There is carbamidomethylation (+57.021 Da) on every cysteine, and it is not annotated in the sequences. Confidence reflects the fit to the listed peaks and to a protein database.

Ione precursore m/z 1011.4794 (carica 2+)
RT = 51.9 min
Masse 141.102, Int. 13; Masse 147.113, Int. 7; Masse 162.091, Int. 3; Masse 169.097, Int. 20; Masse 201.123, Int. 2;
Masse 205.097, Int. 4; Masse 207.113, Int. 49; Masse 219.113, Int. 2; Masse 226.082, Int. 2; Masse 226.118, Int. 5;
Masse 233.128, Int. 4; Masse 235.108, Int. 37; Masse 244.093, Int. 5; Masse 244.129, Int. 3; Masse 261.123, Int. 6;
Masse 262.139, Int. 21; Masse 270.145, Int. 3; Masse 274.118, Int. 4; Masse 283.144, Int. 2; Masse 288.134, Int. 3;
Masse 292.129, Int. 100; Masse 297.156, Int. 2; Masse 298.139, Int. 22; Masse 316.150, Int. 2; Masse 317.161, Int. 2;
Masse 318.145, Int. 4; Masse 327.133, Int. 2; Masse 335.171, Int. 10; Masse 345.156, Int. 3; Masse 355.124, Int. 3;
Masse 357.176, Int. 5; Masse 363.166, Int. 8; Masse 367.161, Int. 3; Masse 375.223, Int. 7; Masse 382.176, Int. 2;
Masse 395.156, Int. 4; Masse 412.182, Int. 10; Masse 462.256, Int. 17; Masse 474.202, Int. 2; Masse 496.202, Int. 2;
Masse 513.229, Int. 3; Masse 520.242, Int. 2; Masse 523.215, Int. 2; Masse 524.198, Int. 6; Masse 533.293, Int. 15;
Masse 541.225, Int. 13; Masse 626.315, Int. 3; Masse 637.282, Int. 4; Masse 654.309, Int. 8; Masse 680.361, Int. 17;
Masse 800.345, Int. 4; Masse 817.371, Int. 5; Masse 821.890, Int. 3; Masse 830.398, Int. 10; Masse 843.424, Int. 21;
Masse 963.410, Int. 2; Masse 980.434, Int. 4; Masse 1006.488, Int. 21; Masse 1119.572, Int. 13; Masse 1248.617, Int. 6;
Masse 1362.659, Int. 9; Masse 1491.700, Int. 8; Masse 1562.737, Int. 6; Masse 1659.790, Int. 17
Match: SFGAPAENELYYFASIDK (prob. 0.99)
Formula: C94H132N20O30
Precursor mass error: +1.2 ppm
Intensity explained: 88%
Cleavages seen: 16 of 17
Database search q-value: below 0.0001
From protein: 3-hydroxyacyl-[acyl-carrier-protein] dehydratase FabZ (fabZ, B6EJW9)
Protein positions: 90-107
Precursor neutral mass: 2020.944 Da
Fragment assignments: [(141.102, "int(AP-CO)"), (147.113, "y(1)"), (169.097, "int(AP)"), (201.123, "int(SI)"), (205.097, "int(FG)"), (207.113, "a(2)"), (219.113, "int(FA)"), (226.082, "int(EN-H2O)"), (226.118, "int(GAP)"), (235.108, "b(2)"), (244.093, "int(EN)"), (244.129, "y(2)-H2O"), (262.139, "y(2)"), (274.118, "b(3)-H2O"), (292.129, "b(3)"), (297.156, "int(GAPA)"), (298.139, "int(PAE)"), (316.150, "int(SID)"), (327.133, "int(YY)"), (335.171, "a(4)"), (345.156, "b(4)-H2O"), (357.176, "int(NEL)"), (363.166, "b(4)"), (375.223, "y(3)"), (382.176, "int(YFA)"), (412.182, "int(PAEN)"), (462.256, "y(4)"), (474.202, "int(YYF)"), (520.242, "int(NELY)"), (533.293, "y(5)"), (541.225, "int(PAENE)"), (654.309, "int(PAENEL)"), (680.361, "y(6)"), (821.890, "y(14)-NH3²⁺"), (830.398, "y(14)²⁺"), (843.424, "y(7)"), (1006.488, "y(8)"), (1119.572, "y(9)"), (1248.617, "y(10)"), (1362.659, "y(11)"), (1491.700, "y(12)"), (1562.737, "y(13)"), (1659.790, "y(14)")]

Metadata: The sample was taken from Aliivibrio salmonicida LFI1238. Cultures in minimal medium with 1% beta-chitin harvested at mid-exponential phase; supernatant, pellet and chitin-bound fractions; BugBuster lysis, TCA precipitation, short SDS-gel cleanup, in-gel trypsin digestion, C18 ZipTip; label-free LC-MS/MS on Q Exactive. Sample conditions: strain: LFI1238; medium: minimal medium with 1% beta-chitin as sole carbon source; time: mid-exponential phase. Protease for the digest: trypsin. Spectra were recorded on Q Exactive using HCD fragmentation.